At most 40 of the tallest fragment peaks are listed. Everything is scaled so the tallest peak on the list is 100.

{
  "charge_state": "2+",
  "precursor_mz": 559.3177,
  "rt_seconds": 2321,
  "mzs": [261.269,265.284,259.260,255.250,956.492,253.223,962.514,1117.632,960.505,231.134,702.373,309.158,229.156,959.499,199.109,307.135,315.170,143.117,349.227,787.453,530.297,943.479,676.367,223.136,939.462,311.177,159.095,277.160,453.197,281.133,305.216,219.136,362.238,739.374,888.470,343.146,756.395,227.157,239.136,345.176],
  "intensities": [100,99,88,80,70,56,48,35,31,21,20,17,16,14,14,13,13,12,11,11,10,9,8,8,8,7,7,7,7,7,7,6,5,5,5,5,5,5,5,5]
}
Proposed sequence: (tmtpro)-GPEGGIQR
Conf.: 0.90
Competing matches: none
Molecular formula: C41[13C]7H81N13[15N]2O15
Monoisotopic mass: 1116.6212 Da
Explained intensity: 10%
Backbone bonds with an ion: 3 of 7
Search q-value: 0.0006
From protein: Rho guanine nucleotide exchange factor 25 (Arhgef25, A0A9J7JAN2)
Organism: Cricetulus griseus
Measured neutral mass: 1116.621 Da
Order not fixed by the main ion series: P2-E3, I6-R8
Interpreted peaks: 530.297 is y5, 756.395 is y7, 362.238 is b1, 702.373 is b5, 739.374 is y7-NH3, 1117.632 is precursor, 305.216 is intact tag

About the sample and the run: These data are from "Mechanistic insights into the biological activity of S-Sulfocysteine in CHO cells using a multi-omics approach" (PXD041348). The material is from Cricetulus griseus. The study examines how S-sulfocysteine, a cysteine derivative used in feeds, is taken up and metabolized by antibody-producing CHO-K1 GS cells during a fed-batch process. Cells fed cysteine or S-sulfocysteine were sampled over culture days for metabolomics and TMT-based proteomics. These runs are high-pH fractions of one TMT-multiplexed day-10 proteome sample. Proteins were cut into peptides with trypsin. Spectrometer: timsTOF Pro.